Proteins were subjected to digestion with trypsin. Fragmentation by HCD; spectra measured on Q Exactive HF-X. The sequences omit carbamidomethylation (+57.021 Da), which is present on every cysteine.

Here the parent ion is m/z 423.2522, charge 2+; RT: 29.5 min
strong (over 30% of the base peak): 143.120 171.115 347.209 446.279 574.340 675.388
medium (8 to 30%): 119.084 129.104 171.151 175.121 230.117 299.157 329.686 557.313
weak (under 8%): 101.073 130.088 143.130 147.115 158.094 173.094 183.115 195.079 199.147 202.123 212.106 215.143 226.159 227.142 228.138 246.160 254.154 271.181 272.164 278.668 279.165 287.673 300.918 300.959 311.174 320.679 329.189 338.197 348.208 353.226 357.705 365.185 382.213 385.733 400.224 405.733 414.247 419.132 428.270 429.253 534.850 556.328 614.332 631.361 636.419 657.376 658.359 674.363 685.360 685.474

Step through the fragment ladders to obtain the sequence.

Taking the precursor at m/z 423.2522 with its charge of 2+, we get a neutral mass of 844.490 Da.

y series from the C-terminal end, starting value H2O + H+ (19.018):
y1 175.121: +156.103 = R
y2 246.160: +71.039 = A
y3 347.209: +101.049 = T
y4 446.279: +99.070 = V
y5 574.340: +128.061 = Q
y6 675.388: +101.048 = T
From the end of the y ladder to the whole peptide (MH+): 170.11 = maybe A + V, or G + L/I; order not shown

b-ion ladder, read starting at the N-terminus, from a single proton (1.007):
b2 171.115: +170.108 = maybe A + V, or G + L/I; order not shown
b3 272.164: +101.049 = T
b4 400.224: +128.060 = Q

Reading, N- to C-terminus: [gap 170.108]TQVTAR (unresolved stretches are given as masses).

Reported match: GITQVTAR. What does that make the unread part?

GI weighs 170.106, for the gap of 170.108.
The whole peptide comes to 844.477 Da, against 844.490 measured.

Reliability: confident, 99%
Matched peaks: immonium Q at 101.073 | a2 at 143.120 | y1-NH3 at 158.094 | b2 at 171.115 | TA internal at 173.094 | y1 at 175.121 | TQ-CO internal at 202.123 | TQ-H2O internal at 212.106 | IT internal at 215.143 | QV internal at 228.138 | TQ internal at 230.117 | y2 at 246.160 | b3-H2O at 254.154 | b3 at 272.164 | y5-H2O++ at 278.668 | y5++ at 287.673 | y6-H2O++ at 329.189 | y6-NH3++ at 329.686 | y6++ at 338.197 | y3 at 347.209 | b4-H2O at 382.213 | y7-H2O++ at 385.733 | b4 at 400.224 | parent-H2O++ at 414.247 | y4-H2O at 428.270 | y4-NH3 at 429.253 | y4 at 446.279 | y5-H2O at 556.328 | y5-NH3 at 557.313 | y5 at 574.340 | y6-H2O at 657.376 | y6-NH3 at 658.359 | y6 at 675.388